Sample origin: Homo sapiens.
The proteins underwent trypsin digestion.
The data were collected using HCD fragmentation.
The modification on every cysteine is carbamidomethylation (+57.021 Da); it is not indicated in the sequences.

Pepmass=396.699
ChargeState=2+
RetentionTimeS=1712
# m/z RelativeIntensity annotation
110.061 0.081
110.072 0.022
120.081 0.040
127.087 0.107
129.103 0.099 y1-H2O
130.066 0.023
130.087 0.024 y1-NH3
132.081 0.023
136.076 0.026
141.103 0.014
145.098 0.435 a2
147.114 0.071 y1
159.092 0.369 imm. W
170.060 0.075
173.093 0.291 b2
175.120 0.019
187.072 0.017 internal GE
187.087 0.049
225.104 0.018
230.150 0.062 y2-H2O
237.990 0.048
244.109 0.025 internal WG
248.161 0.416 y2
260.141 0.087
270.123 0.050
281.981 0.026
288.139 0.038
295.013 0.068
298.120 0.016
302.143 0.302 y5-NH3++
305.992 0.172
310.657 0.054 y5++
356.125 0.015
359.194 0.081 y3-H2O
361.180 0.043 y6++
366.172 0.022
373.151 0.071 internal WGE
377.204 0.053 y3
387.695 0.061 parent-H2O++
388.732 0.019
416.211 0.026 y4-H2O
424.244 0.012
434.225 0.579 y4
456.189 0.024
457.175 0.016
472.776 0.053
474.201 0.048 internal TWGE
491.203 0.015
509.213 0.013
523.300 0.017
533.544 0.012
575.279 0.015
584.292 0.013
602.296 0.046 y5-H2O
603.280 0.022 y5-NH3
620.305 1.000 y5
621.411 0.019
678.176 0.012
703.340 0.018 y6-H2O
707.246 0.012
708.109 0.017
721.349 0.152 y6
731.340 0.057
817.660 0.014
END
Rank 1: ATWGETK
Certainty: near certain, 99%
PTMs: none; Chemical formula: C35H53N9O12; From protein: Calreticulin-3 (CALR3, Q96L12); Location: 331-337; Species: Homo sapiens; Neutral mass: 791.383 Da; Order not shown by the fragments: none